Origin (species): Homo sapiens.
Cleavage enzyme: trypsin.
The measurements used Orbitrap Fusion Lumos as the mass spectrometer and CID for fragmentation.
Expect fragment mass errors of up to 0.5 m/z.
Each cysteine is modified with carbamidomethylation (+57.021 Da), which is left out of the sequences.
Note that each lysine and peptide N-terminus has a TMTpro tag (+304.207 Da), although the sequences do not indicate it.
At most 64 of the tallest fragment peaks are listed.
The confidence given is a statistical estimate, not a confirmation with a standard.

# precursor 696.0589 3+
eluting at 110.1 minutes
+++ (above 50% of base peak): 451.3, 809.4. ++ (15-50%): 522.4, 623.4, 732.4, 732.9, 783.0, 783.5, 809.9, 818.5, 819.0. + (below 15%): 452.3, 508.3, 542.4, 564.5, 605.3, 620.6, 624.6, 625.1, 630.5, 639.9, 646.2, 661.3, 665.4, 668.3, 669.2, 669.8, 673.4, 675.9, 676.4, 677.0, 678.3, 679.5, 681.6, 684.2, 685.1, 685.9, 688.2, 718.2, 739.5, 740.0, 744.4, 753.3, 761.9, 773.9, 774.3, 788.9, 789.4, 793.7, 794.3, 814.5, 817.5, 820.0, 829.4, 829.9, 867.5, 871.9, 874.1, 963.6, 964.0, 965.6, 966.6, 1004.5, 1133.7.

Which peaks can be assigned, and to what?
mz,ion
451.3,y1
522.4,y2
623.4,y3
1004.5,b5
1133.7,b6
675.9,b8²⁺
732.4,b9²⁺
783.0,b10²⁺
809.4,b11-H2O²⁺
818.5,b4 or b11²⁺
452.3,y1 13C
624.6,y3 13C

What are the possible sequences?
TLWIWECGITAK
Confidence: firm
Other candidates: n/a

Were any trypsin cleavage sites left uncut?
Zero missed sites.